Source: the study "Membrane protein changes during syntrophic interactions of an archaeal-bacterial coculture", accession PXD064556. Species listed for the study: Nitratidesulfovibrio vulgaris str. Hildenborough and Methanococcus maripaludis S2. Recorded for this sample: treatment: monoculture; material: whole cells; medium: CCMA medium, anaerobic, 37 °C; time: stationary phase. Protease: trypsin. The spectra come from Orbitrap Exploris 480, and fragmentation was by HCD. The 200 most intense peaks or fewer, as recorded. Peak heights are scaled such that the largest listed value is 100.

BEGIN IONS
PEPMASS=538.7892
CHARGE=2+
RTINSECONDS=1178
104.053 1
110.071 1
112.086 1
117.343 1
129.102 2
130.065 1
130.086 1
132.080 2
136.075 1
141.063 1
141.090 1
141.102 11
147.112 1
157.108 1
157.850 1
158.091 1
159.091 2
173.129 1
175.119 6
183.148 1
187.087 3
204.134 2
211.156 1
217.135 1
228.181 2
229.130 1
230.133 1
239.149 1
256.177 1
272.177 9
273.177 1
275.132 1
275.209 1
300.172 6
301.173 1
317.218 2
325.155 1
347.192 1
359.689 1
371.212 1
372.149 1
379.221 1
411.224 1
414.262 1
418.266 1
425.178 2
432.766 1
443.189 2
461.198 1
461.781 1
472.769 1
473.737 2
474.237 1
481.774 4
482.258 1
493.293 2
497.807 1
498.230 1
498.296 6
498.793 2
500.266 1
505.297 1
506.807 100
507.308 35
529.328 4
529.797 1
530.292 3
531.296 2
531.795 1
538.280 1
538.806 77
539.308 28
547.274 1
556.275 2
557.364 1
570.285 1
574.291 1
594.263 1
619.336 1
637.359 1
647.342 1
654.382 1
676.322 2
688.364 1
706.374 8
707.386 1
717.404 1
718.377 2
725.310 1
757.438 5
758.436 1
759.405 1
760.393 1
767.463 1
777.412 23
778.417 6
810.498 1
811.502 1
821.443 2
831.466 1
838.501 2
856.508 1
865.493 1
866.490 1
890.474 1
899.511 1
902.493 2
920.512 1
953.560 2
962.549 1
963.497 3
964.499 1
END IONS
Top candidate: LWASNSTIGK - highly likely
PTMs: none | Chemical formula: C48H77N13O15 | Calculated mass: 1075.5662 Da | Intensity explained: 18% | Protein: Valine--tRNA ligase (valS, Q6LZP0) | Species: Methanococcus maripaludis | Measured neutral mass: 1075.564 Da | Residues the ladder does not order: none
Ions assigned:
- y1, 147.11
- y2, 204.13
- y3, 317.22
- y4, 418.27
- y5, 505.30
- y6, 619.34
- y7, 706.37
- y8, 777.41
- y9, 963.50
- b2, 300.17
- b3, 371.21
- y1-H2O, 129.10
- y1-NH3, 130.09
- y7-H2O, 688.36
- y8-H2O, 759.41
- y8-NH3, 760.39
- y9-NH3++, 473.74
- a2, 272.18
- Imm-W, 159.09
- a2 M+1, 273.18
- b2 M+1, 301.17
- y9-NH3++ M+1, 474.24
- y8 M+1, 778.42
- y9 M+1, 964.50